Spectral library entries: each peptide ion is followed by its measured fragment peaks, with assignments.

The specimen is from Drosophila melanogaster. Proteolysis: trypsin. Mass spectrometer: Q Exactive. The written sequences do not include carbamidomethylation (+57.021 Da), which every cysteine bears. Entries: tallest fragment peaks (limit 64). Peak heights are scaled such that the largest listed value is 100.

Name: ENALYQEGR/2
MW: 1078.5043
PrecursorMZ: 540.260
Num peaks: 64
101.0711 12 imm(Q)
102.0553 5 a1
104.0532 4
110.0715 3
112.0866 3 imm(R-NH3)
129.0656 4
129.1021 14
130.0864 6
136.0755 15 imm(Y)
147.1122 9
157.0611 3
157.1335 11 int(AL-CO)
158.0922 7 y1-NH3
171.0761 3
173.1285 15
175.1185 24 y1
181.0605 7
185.1277 9 int(AL)
198.0871 3
199.0716 6
201.1234 4
216.0984 5 a2
218.1506 3
226.0823 23 b2-H2O
232.1405 19 y2
244.0922 13 b2
244.1652 34
252.0988 3
264.1733 4
269.1240 9
272.1695 5
297.1185 27 b3-H2O
315.1295 17 b3
319.1718 4
352.1972 15
361.1836 11 y3
365.1807 12
369.2262 4
382.2064 9
383.1964 5 y6²⁺
387.1974 4
471.2297 5 y4-H2O
472.2167 5 y4-NH3
475.2125 7
489.2413 34 y4
528.2780 4
531.2518 19 parent-H2O²⁺
588.2704 3
633.3981 4
646.3217 3
652.3030 100 y5
652.7957 3
684.7893 10
694.3123 4
750.6876 3
765.3839 22 y6
814.3861 4
820.3657 5
836.4199 28 y7
851.3414 4
862.4610 6
878.3872 6
903.4170 7
1077.5255 56
Confidence: very strong, 99%

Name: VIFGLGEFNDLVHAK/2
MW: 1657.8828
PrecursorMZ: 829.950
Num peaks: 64
110.0714 8 imm(H)
120.0807 29 imm(F)
129.1023 6 y1-H2O
136.0756 7
143.1184 4 int(GL-CO)
147.1125 6 y1
171.1133 3 int(GL)
185.1644 52 a2
187.0710 2 int(GE)
205.0978 10 int(FG)
207.1126 7
209.1038 12 int(HA)
213.1596 36 b2
218.1495 10 y2
233.1655 4
243.1325 9
244.1652 2
253.2271 3
263.1395 6
270.1815 3
273.1599 3
281.2224 4
304.1640 5
318.1806 17 int(IFG)
337.1964 3 y3-H2O
342.2018 3
346.1761 2
355.2077 42 y3
389.2540 8 a4
417.2487 24 b4
452.2516 3
454.2745 14 y4
455.2595 9
470.2616 12
502.3362 3
567.3652 11 y5
569.3257 10
650.3390 11 y12²⁺
676.3016 4
682.3906 3 y6
714.8639 6 y13-H2O²⁺
796.4307 16 y7
797.4225 6
912.4178 3
943.4961 31 y8
945.4907 3
955.4536 2
983.4503 8
1054.5280 3 y9-H2O
1072.5471 13 y9
1073.5320 6
1074.5044 2
1111.5591 3 y10-H2O
1112.5374 5 y10-NH3
1129.5636 100 y10
1131.5559 7
1153.5508 3
1229.5933 4
1242.6345 25 y11
1243.6567 3
1299.6675 23 y12
1300.6417 12
1446.7278 78 y13
1613.8555 2
Confidence: very strong, 99%

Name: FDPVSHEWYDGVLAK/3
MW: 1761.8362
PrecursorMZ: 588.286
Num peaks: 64
102.0553 2 imm(E)
110.0716 5 imm(H)
120.0809 76 imm(F)
129.1021 10 y1-H2O
130.0651 3
130.0864 7 y1-NH3
136.0759 15 imm(Y)
146.0961 2
147.1128 11 y1
159.0915 9 imm(W)
169.1337 12 int(PV-CO)
187.1441 2
191.1176 8
197.1288 4 int(PV)
200.1394 3 y2-H2O
205.1009 4
217.0967 28
218.1499 13 y2
221.1284 13
225.0981 9 int(SH)
235.1078 32 a2
263.1025 20 b2
272.1229 2 int(DGV)
279.0972 2 int(YD)
284.1604 3 int(PVS)
331.2332 10 y3
352.1623 2
354.1404 5 int(SHE)
393.2230 2
394.1234 3
421.2194 4 int(PVSH)
487.3241 16 y5
500.9205 8 y13³⁺
501.5887 3
550.2604 9 int(PVSHE)
602.3521 11 y6
702.3447 3 y12²⁺
708.3484 7
736.3433 12 int(PVSHEW)
737.3335 2
742.3801 2
750.8782 16 y13²⁺
765.4148 15 y7
809.3893 2
871.4064 4
951.4951 11 y8
953.4879 4
1014.4213 6
1019.5316 2
1071.4490 11
1072.4655 8
1080.5269 6 y9
1081.5426 10
1142.5184 7
1170.5110 6
1171.5249 10
1217.5938 14 y10
1304.6283 22 y11
1305.6135 23
1404.7118 10
1483.7401 2
1501.7477 100
1511.7112 6
1616.7677 6
Confidence: very strong, 99%

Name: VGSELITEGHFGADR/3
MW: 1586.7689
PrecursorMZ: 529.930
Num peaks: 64
102.0553 3 imm(E)
104.0531 11
110.0716 7 imm(H)
110.0968 8
120.0812 7 imm(F)
129.1020 26 a2
130.0863 17
136.0759 6
143.1173 5
147.1124 25
155.1177 80
157.0968 13 b2
175.1193 20 y1
197.1289 3
199.1797 6
203.1208 62
205.1155 20
215.1388 5
217.0822 5
231.1162 9
233.1131 3
243.1344 4
244.1650 3
256.0922 6
260.1967 9
274.1034 6
288.2028 3
330.1669 3
387.1880 3
418.2051 9 y4
463.2277 3
470.7230 3
522.3037 3
523.3033 4
565.2714 9 y5
623.3502 23
627.3445 8
628.3506 13
684.3631 5
685.3695 9
738.3750 7
739.3745 10
745.3630 3
745.8601 9
759.3518 14 y7
770.4622 10
788.4423 2
797.4528 12
798.4536 31
809.4086 4
825.4078 51
826.4093 100
876.4592 3
883.5382 12
888.3956 4 y8
910.5374 3
911.5346 19
940.4431 8
957.4454 3
958.4563 32
989.4385 48 y9
1102.5283 6 y10
1216.6141 9
1327.6309 5 y12-NH3
Confidence: very strong, 99%